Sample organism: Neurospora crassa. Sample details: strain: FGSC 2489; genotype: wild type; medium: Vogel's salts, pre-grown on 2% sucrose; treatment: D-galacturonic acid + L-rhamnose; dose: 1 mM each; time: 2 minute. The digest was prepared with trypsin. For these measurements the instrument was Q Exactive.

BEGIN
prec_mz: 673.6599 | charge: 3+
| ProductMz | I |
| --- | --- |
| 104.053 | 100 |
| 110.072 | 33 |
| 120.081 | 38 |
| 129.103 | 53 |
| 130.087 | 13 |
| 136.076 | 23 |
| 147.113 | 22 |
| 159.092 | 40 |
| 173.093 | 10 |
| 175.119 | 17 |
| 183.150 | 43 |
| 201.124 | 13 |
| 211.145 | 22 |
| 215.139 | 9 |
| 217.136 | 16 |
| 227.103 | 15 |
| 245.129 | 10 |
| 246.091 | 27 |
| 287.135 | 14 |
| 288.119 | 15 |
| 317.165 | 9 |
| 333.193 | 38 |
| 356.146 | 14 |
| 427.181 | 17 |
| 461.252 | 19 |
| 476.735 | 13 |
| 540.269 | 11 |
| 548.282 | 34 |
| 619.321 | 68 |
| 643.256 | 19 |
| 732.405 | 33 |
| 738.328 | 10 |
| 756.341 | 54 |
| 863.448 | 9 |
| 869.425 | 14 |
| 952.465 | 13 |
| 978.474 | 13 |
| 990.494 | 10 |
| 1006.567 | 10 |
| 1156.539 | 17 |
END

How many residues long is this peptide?
Residues: 19.

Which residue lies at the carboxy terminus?
K, that is, lysine.

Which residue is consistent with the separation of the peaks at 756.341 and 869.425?
Subtraction gives 113.084, which matches the residue mass of leucine or isoleucine (L/I) (113.084).

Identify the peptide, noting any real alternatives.
#1 IPEEATDLTADMIASGAWK | 99%

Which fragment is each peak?
147.11 is y1, 333.19 is y2, 461.25 is y4, 548.28 is y5, 619.32 is y6, 732.41 is y7, 863.45 is y8, 978.47 is y9, 211.15 is b2, 540.27 is b5, 756.34 is b7, 869.43 is b8, 1156.54 is b11, 129.10 is y1-H2O, 130.09 is y1-NH3, 738.33 is b7-H2O, 952.47 is b9-H2O, 183.15 is a2, 173.09 is internal AT, 215.14 is internal LT, 227.10 is internal PE, 287.14 is internal ASGA, 288.12 is internal ATD, 356.15 is internal PEE, 427.18 is internal PEEA, 643.26 is internal PEEATD, 104.05 is imm M, 159.09 is imm W

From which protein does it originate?
Phenylalanine--tRNA ligase alpha subunit (NCU05095, Q1K5N8), residues 190 to 208.

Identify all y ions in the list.
y1, y2, y4, y5, y6, y7, y8 and y9.